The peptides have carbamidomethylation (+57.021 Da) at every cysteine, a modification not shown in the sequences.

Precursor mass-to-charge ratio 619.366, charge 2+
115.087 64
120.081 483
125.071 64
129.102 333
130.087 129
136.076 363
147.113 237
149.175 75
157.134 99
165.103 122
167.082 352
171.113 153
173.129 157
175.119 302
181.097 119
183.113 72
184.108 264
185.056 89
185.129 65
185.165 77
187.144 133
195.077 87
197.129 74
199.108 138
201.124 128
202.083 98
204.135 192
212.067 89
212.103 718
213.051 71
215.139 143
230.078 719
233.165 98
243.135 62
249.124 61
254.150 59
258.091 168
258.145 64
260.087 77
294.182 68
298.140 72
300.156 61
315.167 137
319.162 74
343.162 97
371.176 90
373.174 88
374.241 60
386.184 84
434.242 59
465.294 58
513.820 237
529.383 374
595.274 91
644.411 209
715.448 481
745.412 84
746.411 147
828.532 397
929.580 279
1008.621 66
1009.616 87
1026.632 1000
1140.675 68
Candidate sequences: {"PNPTLADLLKR": "99%"}
Modifications: none | Calculated monoisotopic mass: 1236.7190 Da | Cleavages seen: 8 of 10 | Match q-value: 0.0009 | Precursor neutral mass: 1236.717 Da | Order not shown by the fragments: L8-K10
Ions assigned:
157.134 int(LA-28)
171.113 int(PT-28)
175.119 y(1)
181.097 int(PT-18)
184.108 a(2)
185.129 int(LA)
187.144 int(TL-28)
195.077 b(2)-17
197.129 int(TL-18)
199.108 int(PT)
212.103 b(2)
215.139 int(TL)
300.156 int(LAD)
465.294 y(8)(2+)
513.820 y(9)(2+)
529.383 y(4)
644.411 y(5)
715.448 y(6)
828.532 y(7)
929.580 y(8)
1008.621 y(9)-18
1009.616 y(9)-17
1026.632 y(9)
1140.675 y(10)

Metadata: This sample is of Fusobacterium nucleatum subsp. nucleatum ATCC 23726 origin. Digestion was done with trypsin. Instrument used: Orbitrap Fusion. Fragmentation used: HCD.